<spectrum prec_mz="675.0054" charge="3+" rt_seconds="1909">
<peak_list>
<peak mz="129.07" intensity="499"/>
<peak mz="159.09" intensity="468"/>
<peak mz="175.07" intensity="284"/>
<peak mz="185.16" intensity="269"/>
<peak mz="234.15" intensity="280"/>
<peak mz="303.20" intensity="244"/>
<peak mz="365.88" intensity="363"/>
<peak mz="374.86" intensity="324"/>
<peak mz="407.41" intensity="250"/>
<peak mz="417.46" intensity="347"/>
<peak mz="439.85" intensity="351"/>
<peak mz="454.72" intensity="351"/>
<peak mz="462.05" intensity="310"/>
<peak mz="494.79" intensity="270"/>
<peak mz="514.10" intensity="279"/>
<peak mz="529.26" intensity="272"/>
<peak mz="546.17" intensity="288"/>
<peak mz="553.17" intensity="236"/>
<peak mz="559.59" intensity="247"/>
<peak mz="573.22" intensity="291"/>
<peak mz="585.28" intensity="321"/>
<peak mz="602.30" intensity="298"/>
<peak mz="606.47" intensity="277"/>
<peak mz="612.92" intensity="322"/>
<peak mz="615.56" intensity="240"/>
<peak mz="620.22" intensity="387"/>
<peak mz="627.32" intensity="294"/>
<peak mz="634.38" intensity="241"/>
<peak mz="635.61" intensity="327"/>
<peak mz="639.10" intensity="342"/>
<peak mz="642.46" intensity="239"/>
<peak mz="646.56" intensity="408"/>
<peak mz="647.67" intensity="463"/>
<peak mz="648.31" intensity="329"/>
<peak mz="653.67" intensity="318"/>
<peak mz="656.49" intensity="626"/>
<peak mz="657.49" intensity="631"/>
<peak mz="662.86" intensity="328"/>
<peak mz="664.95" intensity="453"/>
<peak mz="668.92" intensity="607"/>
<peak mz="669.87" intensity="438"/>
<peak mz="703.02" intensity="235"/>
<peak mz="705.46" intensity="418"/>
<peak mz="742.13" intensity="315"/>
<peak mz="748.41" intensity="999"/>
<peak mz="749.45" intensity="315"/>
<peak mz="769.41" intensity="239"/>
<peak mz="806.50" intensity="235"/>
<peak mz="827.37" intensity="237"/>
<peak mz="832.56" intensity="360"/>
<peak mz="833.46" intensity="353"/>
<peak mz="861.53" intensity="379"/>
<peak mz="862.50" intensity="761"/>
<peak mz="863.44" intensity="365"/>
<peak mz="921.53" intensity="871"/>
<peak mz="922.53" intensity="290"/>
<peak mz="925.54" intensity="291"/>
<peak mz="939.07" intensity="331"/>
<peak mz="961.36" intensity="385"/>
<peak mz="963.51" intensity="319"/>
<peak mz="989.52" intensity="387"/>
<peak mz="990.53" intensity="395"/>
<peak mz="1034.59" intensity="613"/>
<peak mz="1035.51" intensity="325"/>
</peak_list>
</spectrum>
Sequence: LRDESM(ox)LQLDTVDKESK
Estimated confidence: secure, 99%
Mods: oxidation on M6 | Elemental formula: C83H143N23O33S | Explained intensity: 27% | Backbone bonds with an ion: 9 of 16 | Neutral mass: 2021.994 Da
Peak identities:
ion	m/z
b6+	748.41
y8+	921.53
y9+	1034.59
y6+	705.46
b8+	989.52
b7+	861.53
b16++	939.07
y9+ iso1	1035.51
b6++	374.86
b6+ iso1	749.45
y8+ iso1	922.53
y2+	234.15
y5+	606.47
y12-H2O++	703.02
y7+	806.50

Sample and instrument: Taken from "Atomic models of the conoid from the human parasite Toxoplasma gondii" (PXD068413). Biological source: Toxoplasma gondii. The protease used was trypsin. The instrument used was Orbitrap Eclipse. Fragments were measured at unit resolution, so match them within 0.5 m/z.